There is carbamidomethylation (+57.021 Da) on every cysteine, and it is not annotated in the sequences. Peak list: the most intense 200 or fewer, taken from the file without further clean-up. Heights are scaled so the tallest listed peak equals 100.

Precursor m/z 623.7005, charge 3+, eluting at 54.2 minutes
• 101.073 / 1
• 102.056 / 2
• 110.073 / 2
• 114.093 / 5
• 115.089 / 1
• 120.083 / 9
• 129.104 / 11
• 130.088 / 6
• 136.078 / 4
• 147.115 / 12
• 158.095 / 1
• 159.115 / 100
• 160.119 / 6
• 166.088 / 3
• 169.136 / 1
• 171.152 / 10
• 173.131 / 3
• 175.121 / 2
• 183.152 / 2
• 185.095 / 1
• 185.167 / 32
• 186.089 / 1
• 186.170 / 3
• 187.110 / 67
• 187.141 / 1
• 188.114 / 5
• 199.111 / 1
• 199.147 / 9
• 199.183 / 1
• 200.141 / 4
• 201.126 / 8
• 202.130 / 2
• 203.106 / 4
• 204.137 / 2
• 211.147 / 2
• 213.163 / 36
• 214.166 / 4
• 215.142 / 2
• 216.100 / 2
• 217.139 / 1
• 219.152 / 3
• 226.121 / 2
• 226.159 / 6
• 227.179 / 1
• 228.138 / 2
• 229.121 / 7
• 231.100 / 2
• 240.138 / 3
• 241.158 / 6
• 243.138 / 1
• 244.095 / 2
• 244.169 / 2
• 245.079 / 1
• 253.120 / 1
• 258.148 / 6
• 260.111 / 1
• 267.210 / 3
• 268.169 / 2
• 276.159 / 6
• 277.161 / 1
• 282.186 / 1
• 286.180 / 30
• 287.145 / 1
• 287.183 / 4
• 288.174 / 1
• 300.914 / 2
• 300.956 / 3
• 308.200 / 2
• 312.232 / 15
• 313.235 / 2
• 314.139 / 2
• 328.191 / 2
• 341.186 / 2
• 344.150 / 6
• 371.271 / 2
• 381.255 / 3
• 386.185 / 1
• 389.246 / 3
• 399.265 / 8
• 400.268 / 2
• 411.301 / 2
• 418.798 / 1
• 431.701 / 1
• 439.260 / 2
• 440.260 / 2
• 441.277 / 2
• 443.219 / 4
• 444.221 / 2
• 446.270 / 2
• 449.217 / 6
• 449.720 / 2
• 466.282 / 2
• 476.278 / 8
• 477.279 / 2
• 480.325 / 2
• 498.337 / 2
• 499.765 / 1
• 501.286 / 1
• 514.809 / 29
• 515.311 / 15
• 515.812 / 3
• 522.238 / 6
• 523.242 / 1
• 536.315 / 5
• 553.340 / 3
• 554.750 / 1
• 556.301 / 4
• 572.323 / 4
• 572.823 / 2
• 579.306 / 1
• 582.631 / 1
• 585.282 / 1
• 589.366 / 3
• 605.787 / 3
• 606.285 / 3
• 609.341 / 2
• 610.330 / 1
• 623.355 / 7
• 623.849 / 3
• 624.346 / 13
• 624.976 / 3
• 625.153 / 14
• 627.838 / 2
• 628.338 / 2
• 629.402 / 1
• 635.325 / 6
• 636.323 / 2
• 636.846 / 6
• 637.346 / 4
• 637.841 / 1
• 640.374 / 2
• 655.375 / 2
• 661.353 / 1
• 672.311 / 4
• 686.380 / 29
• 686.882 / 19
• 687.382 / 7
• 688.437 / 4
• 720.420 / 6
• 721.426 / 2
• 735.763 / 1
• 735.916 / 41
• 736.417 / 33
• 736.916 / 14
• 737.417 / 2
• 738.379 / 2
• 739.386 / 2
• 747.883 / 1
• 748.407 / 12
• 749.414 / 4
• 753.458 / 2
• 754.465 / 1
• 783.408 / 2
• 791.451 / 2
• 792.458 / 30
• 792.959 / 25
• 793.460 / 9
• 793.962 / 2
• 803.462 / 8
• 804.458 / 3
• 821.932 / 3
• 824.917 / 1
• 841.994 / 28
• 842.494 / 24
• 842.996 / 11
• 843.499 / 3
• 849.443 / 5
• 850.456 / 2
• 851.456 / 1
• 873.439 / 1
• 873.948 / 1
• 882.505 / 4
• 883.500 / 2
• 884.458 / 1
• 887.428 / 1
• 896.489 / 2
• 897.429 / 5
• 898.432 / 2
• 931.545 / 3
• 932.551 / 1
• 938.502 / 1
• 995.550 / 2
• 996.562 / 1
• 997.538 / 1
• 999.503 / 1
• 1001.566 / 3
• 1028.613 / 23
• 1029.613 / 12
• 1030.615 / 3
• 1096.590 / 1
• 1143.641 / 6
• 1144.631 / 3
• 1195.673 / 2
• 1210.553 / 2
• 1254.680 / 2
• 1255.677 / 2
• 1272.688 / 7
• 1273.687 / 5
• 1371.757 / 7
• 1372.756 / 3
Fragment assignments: 147.115 -> y(1) +K | 276.159 -> y(2) +E | 389.246 -> y(3) +L | 476.278 -> y(4) +S | 589.366 -> y(5) +I | 688.437 -> y(6) +V | 803.462 -> y(7) +D | 466.282 -> y(8)^2+ +K | 1028.613 -> y(9) +P | 514.809 -> y(9)^2+ | 1143.641 -> y(10) +D | 572.323 -> y(10)^2+ | 1272.688 -> y(11) +E | 636.846 -> y(11)^2+ | 1371.757 -> y(12) +V | 686.380 -> y(12)^2+ | 735.916 -> y(13)^2+ +V | 792.458 -> y(14)^2+ +L | 841.994 -> y(15)^2+ +V | 187.110 -> b(2) +SV | 286.180 -> b(3) +V | 399.265 -> b(4) +L | 498.337 -> b(5) +V | 129.104 -> y(1)-H2O | 130.088 -> y(1)-NH3 | 258.148 -> y(2)-H2O | 1254.680 -> y(11)-H2O | 627.838 -> y(11)-H2O^2+ | 268.169 -> b(3)-H2O | 381.255 -> b(4)-H2O | 480.325 -> b(5)-H2O | 159.115 -> a(2) | 371.271 -> a(4) | 171.152 -> int(VV-CO) | 173.131 -> int(IS-CO) | 185.167 -> int(VL-CO) | 199.147 -> int(VV) | 201.126 -> int(IS) | 213.163 -> int(VL) | 215.142 -> int(LE-CO) | 226.159 -> int(PK) | 229.121 -> int(VE) | 243.138 -> int(LE) | 245.079 -> int(ED) | 312.232 -> int(VVL) | 328.191 -> int(VVE) | 341.186 -> int(DPK) | 344.150 -> int(VED) | 411.301 -> int(VVLV) | 440.260 -> int(PKDV) | 441.277 -> int(LVVE) | 443.219 -> int(VVED) | 553.340 -> int(PKDVI) | 640.374 -> int(PKDVIS) | 102.056 -> immonium E | 160.119 -> a(2) iso1 | 186.170 -> int(VL-CO) iso1 | 188.114 -> b(2) iso1 | 202.130 -> int(IS) iso1 | 214.166 -> int(VL) iso1 | 277.161 -> y(2) iso1 | 287.183 -> b(3) iso1 | 313.235 -> int(VVL) iso1 | 400.268 -> b(4) iso1 | 444.221 -> int(VVED) iso1 | 477.279 -> y(4) iso1 | 515.311 -> y(9)^2+ iso1 | 515.812 -> y(9)^2+ iso2 | 572.823 -> y(10)^2+ iso1 | 628.338 -> y(11)-H2O^2+ iso1 | 637.346 -> y(11)^2+ iso1 | 686.882 -> y(12)^2+ iso1 | 687.382 -> y(12)^2+ iso2 | 736.417 -> y(13)^2+ iso1 | 736.916 -> y(13)^2+ iso2 | 737.417 -> y(13)^2+ iso3 | 792.959 -> y(14)^2+ iso1 | 793.460 -> y(14)^2+ iso2 | 793.962 -> y(14)^2+ iso3 | 842.494 -> y(15)^2+ iso1 | 842.996 -> y(15)^2+ iso2 | 843.499 -> y(15)^2+ iso3 | 1029.613 -> y(9) iso1 | 1030.615 -> y(9) iso2 | 1255.677 -> y(11)-H2O iso1 | 1273.687 -> y(11) iso1 | 1372.756 -> y(12) iso1
Proposed peptides:
* SVVLVVEDPKDVISLEK | secure
Calculated mass: 1868.0506 Da; Error: +15.5 ppm; Matched intensity: 75%; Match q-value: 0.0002; Order not fixed by the main ion series: S1-V2

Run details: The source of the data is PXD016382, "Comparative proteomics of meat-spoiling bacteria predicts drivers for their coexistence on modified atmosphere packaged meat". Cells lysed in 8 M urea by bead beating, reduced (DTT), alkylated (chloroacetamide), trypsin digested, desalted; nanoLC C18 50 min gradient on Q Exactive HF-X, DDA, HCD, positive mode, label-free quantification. Sample conditions: material: bacterial cells; medium: meat simulation medium; time: exponential growth phase. Digested with trypsin. These are HCD spectra acquired on Q Exactive HF-X.